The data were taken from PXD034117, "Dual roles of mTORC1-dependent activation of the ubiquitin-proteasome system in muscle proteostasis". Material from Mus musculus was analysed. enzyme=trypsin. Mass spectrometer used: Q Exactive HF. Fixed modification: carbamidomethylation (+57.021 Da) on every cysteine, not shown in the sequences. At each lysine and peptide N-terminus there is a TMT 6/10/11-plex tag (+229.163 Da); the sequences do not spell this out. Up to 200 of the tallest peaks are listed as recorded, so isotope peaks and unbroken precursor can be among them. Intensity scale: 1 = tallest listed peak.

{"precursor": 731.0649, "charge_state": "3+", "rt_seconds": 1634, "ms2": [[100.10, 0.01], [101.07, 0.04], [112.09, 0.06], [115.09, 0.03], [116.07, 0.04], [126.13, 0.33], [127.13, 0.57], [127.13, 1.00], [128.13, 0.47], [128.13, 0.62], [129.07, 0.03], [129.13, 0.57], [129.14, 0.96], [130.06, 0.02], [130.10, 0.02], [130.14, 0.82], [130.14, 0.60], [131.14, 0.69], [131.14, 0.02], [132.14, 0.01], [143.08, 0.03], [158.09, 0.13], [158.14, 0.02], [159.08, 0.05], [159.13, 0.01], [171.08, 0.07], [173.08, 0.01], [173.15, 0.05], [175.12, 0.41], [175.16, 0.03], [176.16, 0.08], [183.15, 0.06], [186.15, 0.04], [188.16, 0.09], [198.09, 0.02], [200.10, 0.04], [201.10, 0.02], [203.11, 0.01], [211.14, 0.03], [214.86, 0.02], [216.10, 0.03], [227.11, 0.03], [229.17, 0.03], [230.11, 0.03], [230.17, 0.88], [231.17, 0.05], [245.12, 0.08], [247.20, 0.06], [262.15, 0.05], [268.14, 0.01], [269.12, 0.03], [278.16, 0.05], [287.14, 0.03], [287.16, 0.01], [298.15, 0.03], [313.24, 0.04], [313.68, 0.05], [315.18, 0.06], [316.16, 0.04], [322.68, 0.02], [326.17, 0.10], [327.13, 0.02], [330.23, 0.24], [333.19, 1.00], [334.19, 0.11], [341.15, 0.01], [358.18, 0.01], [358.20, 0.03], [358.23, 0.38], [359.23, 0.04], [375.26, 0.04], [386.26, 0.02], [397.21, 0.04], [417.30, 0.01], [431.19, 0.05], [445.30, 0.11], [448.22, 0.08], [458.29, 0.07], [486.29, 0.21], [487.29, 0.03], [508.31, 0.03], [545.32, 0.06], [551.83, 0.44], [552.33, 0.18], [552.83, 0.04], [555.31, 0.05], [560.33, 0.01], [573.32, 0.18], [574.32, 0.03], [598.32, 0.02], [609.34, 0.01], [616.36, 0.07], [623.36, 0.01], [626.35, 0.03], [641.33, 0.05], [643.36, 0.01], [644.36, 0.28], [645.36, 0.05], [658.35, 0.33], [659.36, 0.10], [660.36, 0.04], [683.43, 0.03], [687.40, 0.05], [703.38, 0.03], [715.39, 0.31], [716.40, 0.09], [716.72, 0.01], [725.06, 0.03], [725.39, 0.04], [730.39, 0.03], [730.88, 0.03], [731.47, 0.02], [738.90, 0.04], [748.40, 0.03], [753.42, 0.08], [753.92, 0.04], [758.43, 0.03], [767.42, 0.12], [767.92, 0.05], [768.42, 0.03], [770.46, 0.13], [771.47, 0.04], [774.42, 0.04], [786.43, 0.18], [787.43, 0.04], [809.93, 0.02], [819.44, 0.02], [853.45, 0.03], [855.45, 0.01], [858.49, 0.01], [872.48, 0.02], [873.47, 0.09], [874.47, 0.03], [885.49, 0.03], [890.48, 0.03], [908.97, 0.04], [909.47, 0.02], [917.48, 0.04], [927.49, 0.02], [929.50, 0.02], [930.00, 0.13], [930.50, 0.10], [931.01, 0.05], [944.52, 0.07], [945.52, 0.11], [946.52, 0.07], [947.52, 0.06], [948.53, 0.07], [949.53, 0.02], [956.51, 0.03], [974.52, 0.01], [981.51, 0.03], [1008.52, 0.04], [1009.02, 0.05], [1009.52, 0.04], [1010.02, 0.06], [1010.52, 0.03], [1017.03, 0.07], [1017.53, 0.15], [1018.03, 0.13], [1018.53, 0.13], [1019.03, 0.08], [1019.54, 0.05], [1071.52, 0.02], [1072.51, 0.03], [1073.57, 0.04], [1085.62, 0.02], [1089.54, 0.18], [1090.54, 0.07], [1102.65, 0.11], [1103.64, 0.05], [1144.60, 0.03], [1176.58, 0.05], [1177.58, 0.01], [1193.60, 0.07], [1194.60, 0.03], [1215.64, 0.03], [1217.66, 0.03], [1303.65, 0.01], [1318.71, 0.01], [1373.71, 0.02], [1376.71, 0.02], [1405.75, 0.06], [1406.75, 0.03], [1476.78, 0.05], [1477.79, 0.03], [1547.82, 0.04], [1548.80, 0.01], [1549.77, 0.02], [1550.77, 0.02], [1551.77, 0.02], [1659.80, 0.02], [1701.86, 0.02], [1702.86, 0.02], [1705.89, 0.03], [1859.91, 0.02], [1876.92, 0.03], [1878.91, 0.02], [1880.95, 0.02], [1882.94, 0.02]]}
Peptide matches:
  QQSAAASTDSKPIDASR (very high)
Mods: only the fixed ones
Chemical formula: C85[13C]8H157N25[15N]2O33
Calculated monoisotopic mass: 2190.1646 Da
Precursor mass error: +3.8 ppm
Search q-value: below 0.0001
Protein match: Aminoacyl tRNA synthase complex-interacting multifunctional protein 1 (Aimp1, P31230)
Residues: 136-152
Taxon: Mus musculus
Precursor neutral mass: 2190.173 Da
Stretches of unproven order: P12-I13
Peak identities:
101.07 imm(Q)
112.09 imm(R-NH3)
115.09 internal AA-CO
126.13 reporter
127.13 reporter
127.13 reporter
128.13 reporter
128.13 reporter
129.13 reporter
129.14 reporter
130.14 reporter
130.14 reporter
131.14 reporter
131.14 reporter
132.14 reporter M+1
143.08 internal AA
158.09 y1-NH3
159.08 internal SA
175.12 y1
183.15 internal PI-CO
211.14 internal PI
216.10 y4-NH3 2+
230.11 internal SAA
230.17 tag ion
231.17 tag ion M+1
245.12 y2-NH3
262.15 y2
269.12 internal QSA-H2O
287.14 internal QSA
315.18 y3-H2O
316.16 y3-NH3
326.17 internal PID
330.23 a1
333.19 y3
334.19 y3 M+1
358.23 b1
359.23 b1 M+1
397.21 internal PIDA
417.30 internal SK-CO
431.19 y4-NH3
445.30 internal SK
448.22 y4
458.29 a2
486.29 b2
487.29 b2 M+1
508.31 y7 2+
545.32 a3
551.83 y8 2+
552.33 y8 2+ M+1
552.83 y8 2+ M+2
555.31 b3-H2O
560.33 internal DSK
573.32 b3
574.32 b3 M+1
609.34 y9 2+
616.36 a4
626.35 b4-H2O
641.33 y6-NH3
644.36 b4
645.36 b4 M+1
658.35 y6
659.36 y6 M+1
660.36 y6 M+2
683.43 internal KPID
687.40 a5
703.38 y11 2+
715.39 b5
716.40 b5 M+1
725.06 prec-H2O 3+
725.39 prec-NH3 3+
738.90 y12 2+
767.42 b11 2+
767.92 b11 2+ M+1
768.42 b11 2+ M+2
774.42 y13 2+
786.43 b6
787.43 b6 M+1
809.93 y14 2+
853.45 y15 2+
855.45 b7-H2O
872.48 b13 2+
873.47 b7
874.47 b7 M+1
908.97 y16-NH3 2+
909.47 y16-NH3 2+ M+1
917.48 y16 2+
930.00 b14 2+
930.50 b14 2+ M+1
931.01 b14 2+ M+2
946.52 a8
947.52 a8 M+1
948.53 a8 M+2
949.53 a8 M+3
956.51 b8-H2O
974.52 b8
1071.52 b9-H2O
1072.51 b9-NH3
1085.62 y8-NH3
1089.54 b9
1090.54 b9 M+1
1102.65 y8
1103.64 y8 M+1
1176.58 b10
1177.58 b10 M+1
1217.66 y9
1318.71 y10
1405.75 y11
1406.75 y11 M+1
1476.78 y12
1477.79 y12 M+1
1547.82 y13
1705.89 y15